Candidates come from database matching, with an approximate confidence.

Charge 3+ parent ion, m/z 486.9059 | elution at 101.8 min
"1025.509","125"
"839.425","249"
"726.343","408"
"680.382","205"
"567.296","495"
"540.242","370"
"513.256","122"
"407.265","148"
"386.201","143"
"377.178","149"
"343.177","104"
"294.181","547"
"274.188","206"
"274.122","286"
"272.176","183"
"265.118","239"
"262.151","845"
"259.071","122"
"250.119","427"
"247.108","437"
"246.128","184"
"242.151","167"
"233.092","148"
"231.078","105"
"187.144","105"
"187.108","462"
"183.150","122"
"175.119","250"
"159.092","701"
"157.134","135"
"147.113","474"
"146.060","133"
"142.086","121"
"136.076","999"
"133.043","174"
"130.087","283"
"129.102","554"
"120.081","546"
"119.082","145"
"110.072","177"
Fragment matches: y1 +R = 175.119, y2 +S = 262.151, y3 +D = 377.178, y4 +Y = 540.242, y5 +K[Carboxymethyl] = 726.343, y6 +L = 839.425, y7 +W = 1025.509, y7++ = 513.256, a2 = 250.119, int(GVW) = 343.177, immonium Y = 136.076, immonium W = 159.092
Rank 1: NYGVWLK[Carboxymethyl]YDSR
Reliability: 75%
Alternative assignments: other 25%
Precursor neutral mass: 1457.696 Da

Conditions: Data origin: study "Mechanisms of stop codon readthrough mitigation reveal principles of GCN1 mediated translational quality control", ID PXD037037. Species in the dataset: Caenorhabditis elegans and Homo sapiens. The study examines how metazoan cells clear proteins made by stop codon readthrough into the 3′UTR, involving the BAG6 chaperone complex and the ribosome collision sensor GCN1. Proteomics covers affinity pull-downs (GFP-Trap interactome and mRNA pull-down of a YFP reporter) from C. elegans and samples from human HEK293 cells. Proteolytic enzyme: trypsin. MS2 spectra: HCD, acquired on Q Exactive HF.